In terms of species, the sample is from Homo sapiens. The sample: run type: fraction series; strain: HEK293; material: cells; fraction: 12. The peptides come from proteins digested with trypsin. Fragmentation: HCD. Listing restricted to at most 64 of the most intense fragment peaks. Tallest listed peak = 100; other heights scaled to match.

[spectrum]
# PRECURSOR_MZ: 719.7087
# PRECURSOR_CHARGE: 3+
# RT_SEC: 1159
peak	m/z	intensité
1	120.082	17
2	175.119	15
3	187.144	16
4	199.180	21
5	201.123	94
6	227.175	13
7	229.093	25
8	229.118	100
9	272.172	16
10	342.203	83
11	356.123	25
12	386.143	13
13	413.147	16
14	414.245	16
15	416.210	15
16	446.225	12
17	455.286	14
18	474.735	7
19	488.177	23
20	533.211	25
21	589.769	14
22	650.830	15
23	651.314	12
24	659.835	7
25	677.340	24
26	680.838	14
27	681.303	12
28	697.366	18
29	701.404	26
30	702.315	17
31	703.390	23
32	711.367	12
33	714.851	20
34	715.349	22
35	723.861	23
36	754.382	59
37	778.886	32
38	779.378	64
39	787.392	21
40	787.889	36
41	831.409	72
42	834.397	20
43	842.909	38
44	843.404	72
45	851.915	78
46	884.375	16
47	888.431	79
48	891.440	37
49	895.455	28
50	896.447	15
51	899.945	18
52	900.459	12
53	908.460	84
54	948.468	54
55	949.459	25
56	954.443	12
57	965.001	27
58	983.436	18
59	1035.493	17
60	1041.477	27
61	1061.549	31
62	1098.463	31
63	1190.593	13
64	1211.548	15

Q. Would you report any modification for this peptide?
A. Yes. What should be reported: deamidation on Q9.

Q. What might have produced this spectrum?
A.
  DILLQQQQQ(+0.98)LGHGGPEAAPR (prob. 0.85)
  DILLQQQQ(+0.98)QLGHGGPEAAPR (prob. 0.10)

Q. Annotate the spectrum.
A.
y1	175.119
internal IL-CO	199.180
a2	201.123
internal IL	227.175
b2	229.118
y2	272.172
b3	342.203
y4	414.245
y9++	446.225
b4	455.286
y10++	474.735
y13-H2O++	650.830
y13-NH3++	651.314
y13++	659.835
y7	697.366
y14-H2O++	714.851
y14-NH3++	715.349
y14++	723.861
y8	754.382
y15-H2O++	778.886
y15-NH3++	779.378
y15++	787.889
y16-H2O++	842.909
y16-NH3++	843.404
y16++	851.915
y9	891.440
y17-NH3++	899.945
y17++	908.460
y10	948.468
y18++	965.001
y11	1061.549
y12	1190.593

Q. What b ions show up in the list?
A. b2, b3 and b4.